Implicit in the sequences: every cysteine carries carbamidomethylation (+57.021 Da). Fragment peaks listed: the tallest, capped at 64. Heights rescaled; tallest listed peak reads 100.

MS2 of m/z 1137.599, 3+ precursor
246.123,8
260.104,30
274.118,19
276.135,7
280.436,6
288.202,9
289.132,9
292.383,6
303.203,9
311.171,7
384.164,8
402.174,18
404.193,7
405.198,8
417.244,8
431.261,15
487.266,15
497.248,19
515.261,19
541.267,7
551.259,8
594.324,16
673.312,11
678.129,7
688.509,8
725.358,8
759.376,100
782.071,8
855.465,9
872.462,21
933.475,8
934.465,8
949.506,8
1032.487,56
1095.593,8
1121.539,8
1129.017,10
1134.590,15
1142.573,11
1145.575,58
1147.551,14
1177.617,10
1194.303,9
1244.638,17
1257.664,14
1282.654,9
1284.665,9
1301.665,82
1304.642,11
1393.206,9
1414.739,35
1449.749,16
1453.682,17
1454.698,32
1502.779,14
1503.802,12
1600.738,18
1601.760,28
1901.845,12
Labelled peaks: none
Assignment: no confident match

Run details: Sample source (organism): Homo sapiens. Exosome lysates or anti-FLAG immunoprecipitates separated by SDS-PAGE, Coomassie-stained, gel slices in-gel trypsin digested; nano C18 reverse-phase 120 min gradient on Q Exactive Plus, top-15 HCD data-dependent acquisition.